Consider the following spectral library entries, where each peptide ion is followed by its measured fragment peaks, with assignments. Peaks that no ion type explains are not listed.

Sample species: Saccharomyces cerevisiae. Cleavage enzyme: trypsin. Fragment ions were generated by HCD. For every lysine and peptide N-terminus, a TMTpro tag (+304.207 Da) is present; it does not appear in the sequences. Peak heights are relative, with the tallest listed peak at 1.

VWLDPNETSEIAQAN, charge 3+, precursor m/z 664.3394
159.0916; 0.03 imm. W
184.1078; 0.02 PN-CO internal
187.0711; 0.12 y2-NH3
199.0711; 0.02 SE-H2O internal
200.1027; 0.11 AQ internal
204.0977; 0.14 y2
212.1027; 0.13 PN internal
217.0816; 0.03 SE internal
229.1180; 0.03 LD internal
244.0927; 0.02 NE internal
271.1399; 0.02 AQA internal
300.1188; 0.04 ETS-H2O internal
305.2143; 0.04 intact tag
313.1868; 0.02 IAQ internal
314.1457; 0.05 y3-H2O
315.1295; 0.03 y3-NH3
318.1295; 0.02 ETS internal
327.1296; 0.03 DPN internal
330.1657; 0.03 SEI internal
332.1565; 0.02 y3
341.1454; 0.17 PNE internal
376.2878; 0.07 a1
386.1664; 0.02 y4-NH3
404.2827; 0.33 b1
415.1972; 0.03 WLD internal
442.1930; 0.05 PNET internal
456.1722; 0.02 DPNE internal
562.3671; 0.03 a2
590.3619; 0.29 b2
658.2668; 0.07 PNETSE internal
675.4506; 0.03 a3
703.4456; 0.21 b3
818.4718; 1.00 b4
1029.5658; 0.06 b6
1158.6083; 0.06 b7
1475.7318; 0.02 b10
Confidence: 0.99

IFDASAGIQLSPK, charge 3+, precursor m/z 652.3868
120.0807; 0.08 imm. F
143.1177; 0.13 GI-CO internal
171.1126; 0.04 GI internal
214.1548; 0.04 IQ-CO internal
242.1496; 0.09 IQ internal
274.6898; 0.23 y2++
299.1705; 0.04 GIQ internal
305.2142; 0.11 intact tag
329.1817; 0.05 QLS internal
390.3043; 0.05 a1
418.2988; 0.19 b1
451.3200; 0.46 y1
548.3729; 1.00 y2
565.3674; 0.09 b2
617.3939; 0.05 y3-H2O
635.4049; 0.41 y3
680.3939; 0.32 b3
748.4892; 0.13 y4
751.4307; 0.22 b4
820.4513; 0.22 b5-H2O
838.4623; 0.22 b5
859.5247; 0.05 y5-NH3
876.5480; 0.04 y5
891.4850; 0.04 b6-H2O
909.4987; 0.14 b6
966.5209; 0.87 b7
1051.6080; 0.04 a8
1052.6128; 0.05 a8 iso1
1079.6040; 0.16 b8
1080.6084; 0.16 b8 iso1
Confidence: 0.99

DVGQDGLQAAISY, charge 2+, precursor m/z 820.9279
136.0757; 0.02 imm. Y
172.1079; 0.02 QA-CO internal
173.1280; 0.02 IS-CO internal
182.0808; 0.06 y1
186.0871; 0.02 GQ internal
200.1028; 0.06 QA internal
201.1231; 0.06 IS internal
242.1497; 0.06 LQ internal
256.1662; 0.02 AAI internal
269.1130; 0.12 y2
271.1398; 0.05 QAA internal
272.1602; 0.02 AIS internal
299.1710; 0.03 GLQ internal
301.1145; 0.03 GQD internal
305.2144; 0.03 intact tag
370.2090; 0.02 GLQA internal
414.1982; 0.04 QDGL internal
420.2417; 0.11 b1
519.3102; 0.24 b2
576.3316; 0.14 b3
676.3950; 0.02 a4
704.3898; 0.21 b4
858.4258; 0.02 b6-H2O
859.4120; 0.05 b6-NH3
876.4380; 1.00 b6
961.5263; 0.13 a7
971.5082; 0.05 b7-H2O
989.5220; 0.57 b7
1089.5829; 0.02 a8
1117.5798; 0.13 b8
1188.6167; 0.11 b9
1259.6564; 0.10 b10
Confidence: 0.99